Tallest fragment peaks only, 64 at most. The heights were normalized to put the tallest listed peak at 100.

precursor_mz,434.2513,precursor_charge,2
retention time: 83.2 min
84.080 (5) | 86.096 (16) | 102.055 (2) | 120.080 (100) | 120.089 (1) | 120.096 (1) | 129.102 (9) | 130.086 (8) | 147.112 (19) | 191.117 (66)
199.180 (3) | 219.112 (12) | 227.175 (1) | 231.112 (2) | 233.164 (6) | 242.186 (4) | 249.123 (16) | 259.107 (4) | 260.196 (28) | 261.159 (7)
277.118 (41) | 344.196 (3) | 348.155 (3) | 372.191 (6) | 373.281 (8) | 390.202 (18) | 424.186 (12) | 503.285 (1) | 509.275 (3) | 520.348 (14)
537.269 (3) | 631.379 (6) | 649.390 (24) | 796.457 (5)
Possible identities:
1) PYSFLIK (45%)
2) FEAIFLK (20%)
The evidence is split between these peptides.
Neutral mass: 866.488 Da
Fragment matches (first sequence): {"84.08": "imm(K-17)", "86.10": "imm(L/I)", "120.08": "imm(F)", "129.10": "y1-18", "130.09": "y1-17", "147.11": "y1", "199.18": "internal LI-28", "227.18": "internal LI", "233.16": "internal FL-28", "242.19": "y2-18", "260.20": "y2", "261.16": "internal FL", "348.16": "b3", "373.28": "y3", "520.35": "y4"}

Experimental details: The sample under study is from Arabidopsis thaliana. Sample details: genotype: DCS2 overexpression (YFP tag); treatment: immunoprecipitation bait DCS2 (YFP tag). Proteolysis was carried out with trypsin. Run on Orbitrap Fusion, fragmented with HCD.